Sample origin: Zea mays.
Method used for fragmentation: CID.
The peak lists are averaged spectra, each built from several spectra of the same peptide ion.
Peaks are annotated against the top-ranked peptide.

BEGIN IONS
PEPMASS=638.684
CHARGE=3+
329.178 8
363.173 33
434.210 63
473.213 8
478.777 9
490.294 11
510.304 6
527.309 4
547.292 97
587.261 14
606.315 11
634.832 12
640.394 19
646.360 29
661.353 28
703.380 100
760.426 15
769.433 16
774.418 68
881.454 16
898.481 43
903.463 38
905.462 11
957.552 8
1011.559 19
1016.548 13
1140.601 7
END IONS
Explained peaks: y3 363.173, y4 434.210, y5 547.292, y6 646.360, y7 703.380, y8 774.418, y9 903.463, y10 1016.548, b5 527.309, b6 640.394, b7 769.433, b8 898.481, b9 1011.559, b10 1140.601, b8-NH3 881.454, internal NTL 329.178, internal TLEE 473.213
Best candidate: VLVNTLEELEAGVLAGMR 99%
Mods: none
Chemical formula: C83H144N22O27S
Monoisotopic mass: 1913.0292 Da
Order not fixed by the main ion series: V1-T5, G16-R18